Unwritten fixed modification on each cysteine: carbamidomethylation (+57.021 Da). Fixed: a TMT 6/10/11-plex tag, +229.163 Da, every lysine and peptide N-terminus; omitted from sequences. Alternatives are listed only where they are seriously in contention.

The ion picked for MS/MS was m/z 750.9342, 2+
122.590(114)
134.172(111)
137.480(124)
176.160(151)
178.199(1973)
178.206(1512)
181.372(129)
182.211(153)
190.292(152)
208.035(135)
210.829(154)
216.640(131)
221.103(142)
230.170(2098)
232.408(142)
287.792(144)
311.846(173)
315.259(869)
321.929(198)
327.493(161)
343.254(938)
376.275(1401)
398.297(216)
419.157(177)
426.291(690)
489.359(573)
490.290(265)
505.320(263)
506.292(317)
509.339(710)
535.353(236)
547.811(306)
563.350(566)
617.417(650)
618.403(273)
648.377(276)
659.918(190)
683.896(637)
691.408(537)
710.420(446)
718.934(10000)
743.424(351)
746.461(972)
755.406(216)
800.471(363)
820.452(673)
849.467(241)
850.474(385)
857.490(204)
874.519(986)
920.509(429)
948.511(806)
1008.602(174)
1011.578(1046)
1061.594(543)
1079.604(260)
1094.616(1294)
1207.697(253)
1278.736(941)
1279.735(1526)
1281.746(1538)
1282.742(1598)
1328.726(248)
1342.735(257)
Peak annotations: 376.275 (y1); 489.359 (y2); 617.417 (y3); 746.461 (y4); 874.519 (y5); 1011.578 (y6); 506.292 (y6^2); 343.254 (b1); 490.290 (b2); 755.406 (b4); 857.490 (y5-NH3); 1094.616 (y7-CH4SO); 426.291 (b2-CH4SO); 563.350 (b3-CH4SO); 691.408 (b4-CH4SO); 820.452 (b5-CH4SO); 948.511 (b6-CH4SO); 1061.594 (b7-CH4SO); 315.259 (a1); 718.934 (p-CH4SO^2); 230.170 (tag ion)
Hits:
  LM(ox)HQEQLK: 0.99
Modified residues: oxidation on M2
Formula: C60[13C]8H115N15[15N]2O18S
Precursor error: +0.2 ppm
Matched intensity: 59%
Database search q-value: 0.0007
Observed mass: 1499.854 Da
Residues the ladder does not order: none

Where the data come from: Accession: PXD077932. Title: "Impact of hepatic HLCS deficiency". Organism of origin: Mus musculus. Recorded for this sample: run type: fraction series; material: liver; genotype: Hlcs floxed; time: 24 h fasted; tmt mix: eGFP-injected control and iCre-injected Hlcs liver knockout; fraction: 3. Peptides were generated by digestion with trypsin. Acquisition: HCD on Orbitrap Fusion Lumos.